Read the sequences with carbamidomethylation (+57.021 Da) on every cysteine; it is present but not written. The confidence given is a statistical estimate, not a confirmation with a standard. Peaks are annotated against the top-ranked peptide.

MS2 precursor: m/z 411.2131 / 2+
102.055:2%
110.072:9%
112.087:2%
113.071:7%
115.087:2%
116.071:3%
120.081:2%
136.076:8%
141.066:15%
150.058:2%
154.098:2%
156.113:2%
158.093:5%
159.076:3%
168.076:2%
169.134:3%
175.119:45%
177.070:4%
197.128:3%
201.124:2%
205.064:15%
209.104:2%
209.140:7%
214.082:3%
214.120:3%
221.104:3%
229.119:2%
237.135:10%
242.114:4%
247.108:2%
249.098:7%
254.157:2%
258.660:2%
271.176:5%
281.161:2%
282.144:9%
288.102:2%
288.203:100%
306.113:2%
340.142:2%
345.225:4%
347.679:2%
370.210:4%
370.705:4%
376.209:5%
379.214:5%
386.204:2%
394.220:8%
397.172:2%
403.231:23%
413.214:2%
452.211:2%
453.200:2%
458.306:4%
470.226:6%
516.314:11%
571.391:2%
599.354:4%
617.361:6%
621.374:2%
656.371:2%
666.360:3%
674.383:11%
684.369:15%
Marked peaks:
- y(1), 175.119
- y(2), 288.203
- y(3), 403.231
- y(4), 516.314
- y(4)(2+), 258.660
- y(5), 617.361
- y(6), 674.383
- b(2), 205.064
- b(3), 306.113
- y(1)-NH3, 158.093
- y(2)-NH3, 271.176
- y(3)-NH3, 386.204
- y(5)-H2O, 599.354
- y(6)-H2O, 656.371
- b(2)-CH4SO, 141.066
- b(3)-CH4SO, 242.114
- b(3)-H2O, 288.102
- b(5)-CH4SO, 470.226
- a(2), 177.070
- precursor-CH4SO(2+), 379.214
- internal GT, 159.076
- internal ID-CO, 201.124
- internal ID, 229.119
- Imm-R-NH3, 112.087
Best candidate: M[Oxidation]GTIDLR (confident, 99%)
Modified residues: oxidation on M1
Elemental formula: C33H60N10O12S
Calculated mass: 820.4113 Da
Error: +0.4 ppm
Share of listed intensity explained: 64%
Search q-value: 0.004
Order not fixed by the main ion series: none

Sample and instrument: The protease used was trypsin. Instrument: Q Exactive HF; fragmentation: HCD.